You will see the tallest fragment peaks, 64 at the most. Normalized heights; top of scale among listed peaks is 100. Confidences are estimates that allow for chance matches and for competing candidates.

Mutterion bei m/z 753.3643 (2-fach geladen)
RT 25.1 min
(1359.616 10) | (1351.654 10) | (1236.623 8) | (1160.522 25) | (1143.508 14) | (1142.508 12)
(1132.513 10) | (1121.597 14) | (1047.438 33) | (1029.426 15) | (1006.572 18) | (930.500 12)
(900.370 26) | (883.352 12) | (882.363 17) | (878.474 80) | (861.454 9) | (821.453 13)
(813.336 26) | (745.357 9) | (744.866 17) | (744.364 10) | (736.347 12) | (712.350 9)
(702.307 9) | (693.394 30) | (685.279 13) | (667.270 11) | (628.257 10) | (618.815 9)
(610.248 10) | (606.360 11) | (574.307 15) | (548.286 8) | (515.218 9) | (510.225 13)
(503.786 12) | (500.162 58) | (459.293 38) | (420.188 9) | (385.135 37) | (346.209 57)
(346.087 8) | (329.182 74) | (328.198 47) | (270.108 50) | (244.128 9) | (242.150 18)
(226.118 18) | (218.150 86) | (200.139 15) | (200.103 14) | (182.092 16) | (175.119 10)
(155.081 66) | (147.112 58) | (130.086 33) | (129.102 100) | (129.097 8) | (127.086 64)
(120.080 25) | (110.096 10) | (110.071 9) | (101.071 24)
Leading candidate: [Delta:H(2)C(2)]-GADDDKGQSFIQAK (prob. 90%)
Modified residues: an acetaldehyde adduct on the N-terminus
Theoretical neutral mass: 1504.7158 Da
Precursor error: -1.2 ppm
Intensity explained: 88%
Cleavages seen: 12 of 13
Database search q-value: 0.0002
Precursor neutral mass: 1504.714 Da
Peaks accounted for: 101.071 imm Q, 120.080 imm F, 127.086 a2+, 129.102 y1-H2O+, 130.086 y1-NH3+, 147.112 y1+, 155.081 b2+, 200.103 int(QA), 200.139 y2-H2O+, 218.150 y2+, 242.150 int(IQ), 244.128 int(DK), 270.108 b3+, 328.198 y3-H2O+, 329.182 y3-NH3+, 346.087 int(DDD), 346.209 y3+, 385.135 b4+, 420.188 int(GQSF), 459.293 y4+, 500.162 b5+, 503.786 y9++, 515.218 b10-H2O++, 606.360 y5+, 610.248 b6-H2O+, 618.815 y11++, 628.257 b6+, 667.270 b7-H2O+, 685.279 b7+, 693.394 y6+, 744.364 p-H2O++, 744.866 p-H2O++ M+1, 813.336 b8+, 821.453 y7+, 861.454 y8-NH3+, 878.474 y8+, 882.363 b9-H2O+, 900.370 b9+, 1006.572 y9+, 1029.426 b10-H2O+, 1047.438 b10+, 1121.597 y10+, 1142.508 b11-H2O+, 1143.508 b11-H2O+ M+1, 1160.522 b11+, 1236.623 y11+, 1351.654 y12+, 1359.616 b13+

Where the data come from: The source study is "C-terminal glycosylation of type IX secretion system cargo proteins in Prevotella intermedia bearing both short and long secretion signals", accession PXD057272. The sample is from Prevotella intermedia ATCC 25611 = DSM 20706. Experimental condition: strain: ATCC 25611; medium: brain-heart infusion and tryptic soy broth with hemin, vitamin K and cysteine; time: 24 h growth. Enzymatic digestion was performed using trypsin. Spectrometer: Orbitrap Fusion Lumos.